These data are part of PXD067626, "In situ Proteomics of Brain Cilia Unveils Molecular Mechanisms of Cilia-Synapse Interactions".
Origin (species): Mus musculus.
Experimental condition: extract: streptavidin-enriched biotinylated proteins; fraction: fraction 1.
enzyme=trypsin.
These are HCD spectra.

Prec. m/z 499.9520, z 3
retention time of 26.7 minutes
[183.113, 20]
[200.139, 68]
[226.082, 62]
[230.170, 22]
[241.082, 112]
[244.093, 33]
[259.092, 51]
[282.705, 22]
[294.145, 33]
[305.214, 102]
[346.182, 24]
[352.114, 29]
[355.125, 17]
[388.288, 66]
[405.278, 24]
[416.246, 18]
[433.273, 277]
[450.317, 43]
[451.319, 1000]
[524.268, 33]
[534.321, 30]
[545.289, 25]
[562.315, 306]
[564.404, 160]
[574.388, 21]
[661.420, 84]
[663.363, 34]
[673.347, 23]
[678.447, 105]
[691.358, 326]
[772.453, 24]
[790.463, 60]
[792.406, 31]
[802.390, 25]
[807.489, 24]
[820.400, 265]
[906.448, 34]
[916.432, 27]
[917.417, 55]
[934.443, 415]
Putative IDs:
1. [TMTpro]-QEEENIK[TMTpro] (99%)
Chemical formula: C52[13C]14H110N12[15N]4O22
Precursor mass error: +0.7 ppm
Share of listed intensity explained: 90%
Cleavages seen: 6 of 6
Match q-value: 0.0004
From protein: Neurobeachin (Nbea, Q9EPN1)
Neutral mass: 1496.834 Da
Residues the ladder does not order: none
Matched peaks: 226.082 [int(EN-H2O)], 241.082 [int(EE-H2O)], 244.093 [int(EN)], 259.092 [int(EE)], 282.705 [y2^2], 305.214 [tag ion], 405.278 [a1], 433.273 [b1], 451.319 [y1], 534.321 [a2], 545.289 [b2-NH3], 562.315 [b2], 564.404 [y2], 661.420 [y3-NH3], 663.363 [a3], 673.347 [b3-H2O], 678.447 [y3], 691.358 [b3], 790.463 [y4-NH3], 792.406 [a4], 802.390 [b4-H2O], 807.489 [y4], 820.400 [b4], 906.448 [a5], 916.432 [b5-H2O], 917.417 [b5-NH3], 934.443 [b5]